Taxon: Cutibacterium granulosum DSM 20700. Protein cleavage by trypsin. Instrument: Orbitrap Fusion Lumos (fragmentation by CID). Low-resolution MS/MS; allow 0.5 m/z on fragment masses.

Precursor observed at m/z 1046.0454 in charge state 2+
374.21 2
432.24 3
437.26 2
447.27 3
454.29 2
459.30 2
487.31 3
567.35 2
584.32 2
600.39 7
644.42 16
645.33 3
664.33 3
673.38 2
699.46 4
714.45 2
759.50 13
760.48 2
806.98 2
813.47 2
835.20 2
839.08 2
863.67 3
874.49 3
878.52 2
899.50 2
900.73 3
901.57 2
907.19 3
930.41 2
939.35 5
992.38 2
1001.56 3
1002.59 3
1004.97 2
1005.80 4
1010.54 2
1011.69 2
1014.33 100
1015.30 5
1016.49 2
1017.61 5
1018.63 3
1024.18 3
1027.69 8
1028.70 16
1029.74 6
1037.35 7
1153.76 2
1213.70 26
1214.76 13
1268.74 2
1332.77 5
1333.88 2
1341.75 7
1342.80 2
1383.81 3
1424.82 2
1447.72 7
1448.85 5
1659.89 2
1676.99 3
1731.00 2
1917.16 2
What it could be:
- TISIGMM(ox)KPNKDDVIAWR - 50%
- TISIGM(ox)MKPNKDDVIAWR - 45%
Observed mass: 2090.076 Da
Assignments (first sequence):
432.24	y3
454.29	b5-H2O
644.42	y5
645.33	y5 13C
759.50	y6
760.48	y6 13C
839.08	y14++
874.49	y7
878.52	b8
1002.59	y8
1213.70	y10
1214.76	y10 13C
1332.77	b12
1333.88	b12 13C
1341.75	y11
1342.80	y11 13C
1447.72	b13
1448.85	b13 13C
1676.99	y14
1731.00	b16
1917.16	b17